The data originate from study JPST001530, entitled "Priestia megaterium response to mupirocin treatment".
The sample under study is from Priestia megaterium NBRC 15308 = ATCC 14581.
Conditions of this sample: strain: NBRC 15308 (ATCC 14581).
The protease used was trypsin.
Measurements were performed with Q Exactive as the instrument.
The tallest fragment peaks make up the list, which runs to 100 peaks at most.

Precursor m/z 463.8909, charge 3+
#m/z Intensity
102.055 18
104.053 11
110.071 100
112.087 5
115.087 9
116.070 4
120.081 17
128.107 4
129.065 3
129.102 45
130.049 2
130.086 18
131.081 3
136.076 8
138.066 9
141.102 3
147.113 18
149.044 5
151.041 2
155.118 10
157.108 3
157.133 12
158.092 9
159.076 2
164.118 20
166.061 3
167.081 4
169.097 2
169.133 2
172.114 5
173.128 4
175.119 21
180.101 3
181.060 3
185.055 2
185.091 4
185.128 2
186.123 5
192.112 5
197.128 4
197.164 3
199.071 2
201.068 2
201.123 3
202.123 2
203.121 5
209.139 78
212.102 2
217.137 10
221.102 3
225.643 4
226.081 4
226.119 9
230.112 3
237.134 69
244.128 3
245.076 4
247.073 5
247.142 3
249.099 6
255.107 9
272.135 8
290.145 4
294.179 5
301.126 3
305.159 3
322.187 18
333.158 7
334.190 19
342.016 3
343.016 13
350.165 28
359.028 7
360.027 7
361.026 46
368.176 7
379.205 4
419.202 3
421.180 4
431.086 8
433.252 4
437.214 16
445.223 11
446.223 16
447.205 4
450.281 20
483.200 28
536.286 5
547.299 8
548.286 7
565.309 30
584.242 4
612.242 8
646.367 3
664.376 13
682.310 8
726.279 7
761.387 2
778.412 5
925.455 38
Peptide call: HVMDENVDRFK (prob. 0.99)
Intensity explained: 55%; Protein: Iron-containing alcohol dehydrogenase family protein (BG04_1934, A0A0B6AMT8); Species: Priestia megaterium; Measured neutral mass: 1388.651 Da; Residues whose order the peaks leave open: H1-V2
Peak assignments:
102.055,E immonium
104.053,M immonium
110.071,H immonium
112.087,R-17 immonium
120.081,F immonium
129.102,y1-18
130.086,y1-17
147.113,y1
209.139,a2
225.643,y3^2+
237.134,b2
245.076,internal DE
247.073,internal MD
272.135,internal DR
294.179,y2
350.165,b3-18
368.176,b3
419.202,internal DRF
433.252,y3-17
445.223,y7-18^2+
450.281,y3
483.200,b4
547.299,y4-18
548.286,y4-17
565.309,y4
612.242,b5
646.367,y5-18
664.376,y5
726.279,b6
761.387,y6-17
778.412,y6